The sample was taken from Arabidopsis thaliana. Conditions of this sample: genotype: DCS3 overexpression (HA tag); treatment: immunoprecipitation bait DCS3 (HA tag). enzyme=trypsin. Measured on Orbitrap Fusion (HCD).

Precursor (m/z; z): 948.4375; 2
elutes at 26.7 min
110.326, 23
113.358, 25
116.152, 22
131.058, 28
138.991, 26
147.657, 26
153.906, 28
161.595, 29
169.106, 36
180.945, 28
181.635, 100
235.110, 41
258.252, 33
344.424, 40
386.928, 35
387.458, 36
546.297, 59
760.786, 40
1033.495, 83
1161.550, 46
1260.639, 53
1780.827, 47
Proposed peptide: FSSQGEVQGDTVDKQDR
Confidence: probable, 90%
Lower-ranked matches: none in contention
Formula: C77H122N24O32 | Share of listed intensity explained: 32% | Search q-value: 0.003 | Order not fixed by the main ion series: F1-S2, S3-E6, G9-D13, K14-R17
Fragment ions:
1033.50 → y9
546.30 → y4
1260.64 → y11
1161.55 → y10
235.11 → b2